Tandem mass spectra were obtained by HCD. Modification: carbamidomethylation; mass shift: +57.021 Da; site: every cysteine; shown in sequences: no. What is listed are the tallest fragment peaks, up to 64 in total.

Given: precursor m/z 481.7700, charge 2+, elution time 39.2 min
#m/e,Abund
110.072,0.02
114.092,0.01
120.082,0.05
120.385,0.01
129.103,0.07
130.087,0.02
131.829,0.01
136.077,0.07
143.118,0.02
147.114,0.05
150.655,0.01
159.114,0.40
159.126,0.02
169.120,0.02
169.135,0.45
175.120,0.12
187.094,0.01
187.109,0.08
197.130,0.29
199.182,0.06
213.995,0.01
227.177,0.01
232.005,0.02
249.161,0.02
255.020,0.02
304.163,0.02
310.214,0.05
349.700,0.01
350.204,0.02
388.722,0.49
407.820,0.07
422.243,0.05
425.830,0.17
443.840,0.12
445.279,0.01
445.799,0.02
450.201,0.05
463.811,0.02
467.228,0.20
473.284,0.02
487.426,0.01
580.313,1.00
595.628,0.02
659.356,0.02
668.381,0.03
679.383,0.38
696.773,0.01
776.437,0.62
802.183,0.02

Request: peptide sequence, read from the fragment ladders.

With a charge of 2+, the precursor at m/z 481.7700 amounts to 961.525 Da as a neutral molecule.

y ladder, starting at 19.018 for water plus a proton, read from the C-terminus:
y1 175.120: +156.102 = R
y2 304.163: +129.043 = E
y3 467.228: +163.065 = Y
y4 580.313: +113.085 = L/I
y5 679.383: +99.070 = V
y6 776.437: +97.054 = P
MH+ - last y ion: 186.10 = a gap that may be W, or S + V (this step gives no order)

Combined: <186.10>PVLYER. These steps give only the mass of each gap. Leu and Ile weigh the same, so both are written L.

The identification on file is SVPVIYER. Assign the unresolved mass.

Gap 186.10 -> SV (186.100)
The peptide's calculated mass is 961.523 Da.

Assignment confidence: good, 90%
Ions assigned: immonium Y at 136.08; a2 at 159.11; int VP-CO at 169.14; y1 at 175.12; b2 at 187.11; int VP at 197.13; y2 at 304.16; int PVI at 310.21; y6^2+ at 388.72; y3-NH3 at 450.20; y3 at 467.23; y4 at 580.31; y5 at 679.38; y6 at 776.44